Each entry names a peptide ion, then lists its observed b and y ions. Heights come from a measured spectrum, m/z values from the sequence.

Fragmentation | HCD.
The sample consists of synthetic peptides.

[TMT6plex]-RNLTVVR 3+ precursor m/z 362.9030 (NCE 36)
175.119 / 999 "y1"; 193.639 / 230 "b1++"; 250.661 / 100 "b2++"
274.187 / 360 "y2"; 307.203 / 50 "b3++"; 357.727 / 350 "b4++"
373.256 / 490 "y3"; 386.271 / 50 "b1"; 407.261 / 170 "b5++"
474.303 / 440 "y4"; 587.388 / 120 "y5"; 701.430 / 140 "y6"
714.446 / 70 "b4"; 813.514 / 40 "b5"

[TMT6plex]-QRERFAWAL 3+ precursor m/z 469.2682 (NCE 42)
120.081 / 523 "F immonium"; 132.102 / 999 "y1"; 203.139 / 250 "y2"
257.669 / 155 "b2++"; 322.190 / 131 "b3++"; 358.229 / 166 "b1"
389.218 / 24 "y3"; 400.240 / 392 "b4++"; 473.775 / 416 "b5++"
509.293 / 725 "b6++"; 514.330 / 59 "b2"; 602.333 / 262 "b7++"
643.372 / 119 "b3"; 946.542 / 36 "b5"; 1017.579 / 36 "b6"

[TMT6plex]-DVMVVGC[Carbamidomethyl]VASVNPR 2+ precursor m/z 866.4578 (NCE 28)
175.119 / 100 "y1"; 272.172 / 330 "y2"; 345.197 / 739 "b1"
386.215 / 170 "y3"; 444.266 / 629 "b2"; 485.283 / 70 "y4"
572.315 / 130 "y5"; 575.306 / 899 "b3"; 643.352 / 230 "y6"
674.374 / 999 "b4"; 742.421 / 140 "y7"; 773.443 / 749 "b5"
830.464 / 160 "b6"; 902.451 / 150 "y8"; 959.473 / 919 "y9"
990.495 / 100 "b7"; 1058.541 / 729 "y10"; 1089.563 / 90 "b8"
1157.609 / 370 "y11"; 1160.600 / 140 "b9"; 1247.633 / 70 "b10"
1288.650 / 340 "y12"; 1387.719 / 170 "y13"; 1460.744 / 120 "b12"

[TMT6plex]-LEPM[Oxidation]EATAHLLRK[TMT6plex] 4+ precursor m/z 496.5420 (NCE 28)
299.206 / 20 "y5+++"; 322.885 / 20 "y6+++"; 323.234 / 10 "y3++"
343.254 / 70 "b1"; 356.568 / 40 "y7+++"; 376.276 / 40 "y1"
379.776 / 20 "y4++"; 380.247 / 50 "y8+++"; 448.306 / 110 "y5++"
472.297 / 879 "b2"; 483.824 / 250 "y6++"; 504.624 / 270 "y11+++"
534.348 / 999 "y7++"; 569.350 / 110 "b3"; 569.867 / 599 "y8++"
634.388 / 619 "y9++"; 707.906 / 40 "y10++"; 716.385 / 80 "b4"
845.428 / 40 "b5"

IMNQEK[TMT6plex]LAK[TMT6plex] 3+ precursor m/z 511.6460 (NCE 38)
245.132 / 140 "b2"; 376.276 / 559 "y1"; 447.313 / 609 "y2"
459.331 / 589 "y4++"; 523.852 / 480 "y5++"; 560.397 / 290 "y3"
587.882 / 380 "y6++"; 644.903 / 999 "y7++"; 710.423 / 420 "y8++"